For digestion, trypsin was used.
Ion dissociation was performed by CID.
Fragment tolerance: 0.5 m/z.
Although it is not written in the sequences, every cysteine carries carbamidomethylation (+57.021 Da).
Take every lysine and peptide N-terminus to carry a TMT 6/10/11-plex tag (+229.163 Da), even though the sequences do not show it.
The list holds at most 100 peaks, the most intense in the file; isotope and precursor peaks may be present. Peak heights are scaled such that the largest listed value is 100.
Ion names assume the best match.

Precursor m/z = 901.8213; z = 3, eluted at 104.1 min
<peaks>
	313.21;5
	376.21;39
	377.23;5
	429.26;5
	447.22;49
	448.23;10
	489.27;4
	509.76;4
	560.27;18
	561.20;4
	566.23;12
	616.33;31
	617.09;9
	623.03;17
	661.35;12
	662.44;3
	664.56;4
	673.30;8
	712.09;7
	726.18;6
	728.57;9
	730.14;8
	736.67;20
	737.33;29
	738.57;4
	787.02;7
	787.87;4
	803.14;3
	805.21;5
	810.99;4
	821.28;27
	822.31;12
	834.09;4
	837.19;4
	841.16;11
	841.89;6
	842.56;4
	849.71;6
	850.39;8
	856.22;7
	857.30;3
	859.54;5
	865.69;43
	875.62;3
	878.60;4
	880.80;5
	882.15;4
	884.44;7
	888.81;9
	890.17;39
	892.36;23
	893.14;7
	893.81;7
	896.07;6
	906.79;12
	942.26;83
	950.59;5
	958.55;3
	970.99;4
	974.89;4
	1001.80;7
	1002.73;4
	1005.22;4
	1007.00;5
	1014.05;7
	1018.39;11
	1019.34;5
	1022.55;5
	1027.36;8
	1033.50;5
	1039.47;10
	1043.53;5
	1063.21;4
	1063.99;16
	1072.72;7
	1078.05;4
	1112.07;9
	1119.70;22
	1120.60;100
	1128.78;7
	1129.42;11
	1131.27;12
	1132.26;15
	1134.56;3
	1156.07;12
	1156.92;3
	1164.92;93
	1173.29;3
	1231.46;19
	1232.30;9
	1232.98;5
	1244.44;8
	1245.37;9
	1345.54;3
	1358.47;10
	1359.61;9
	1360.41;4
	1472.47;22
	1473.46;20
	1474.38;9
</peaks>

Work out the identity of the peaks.
y1+ +K at 376.21; y2+ +A at 447.22; y3+ +L at 560.27; y4+ +T at 661.35; y5+ +C at 821.28; y6+ +A at 892.36; y8+ +EL at 1134.56; y9+ +P at 1231.46; y9++ at 616.33; y10+ +N at 1345.54; y10++ at 673.30; y11++ +N at 730.14; y12++ +L at 787.02; b6+ at 1018.39; b7++ +I at 566.23; b9+ +LN at 1358.47; b10++ +N at 737.33; b13++ +PEL at 906.79; b14++ +A at 942.26; b17++ +CTL at 1129.42; b18++ +A at 1164.92; y1+ 13C at 377.23; y2+ 13C at 448.23; y3+ 13C at 561.20; y4+ 13C at 662.44; y5+ 13C at 822.31; b6+ 13C at 1019.34; y9+ 13C at 1232.30; b9+ 13C at 1359.61

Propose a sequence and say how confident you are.
SVFYYEILNNPELACTLAK, 99%

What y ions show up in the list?
y1, y2, y3, y4, y5, y6, y8, y9, y10, y11 and y12.

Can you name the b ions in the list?
b6, b7, b9, b10, b13, b14, b17 and b18.

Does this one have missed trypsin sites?
Missed cleavages: none.

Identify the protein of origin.
14-3-3 protein theta (Ywhaq, P68254), residues 175 to 193.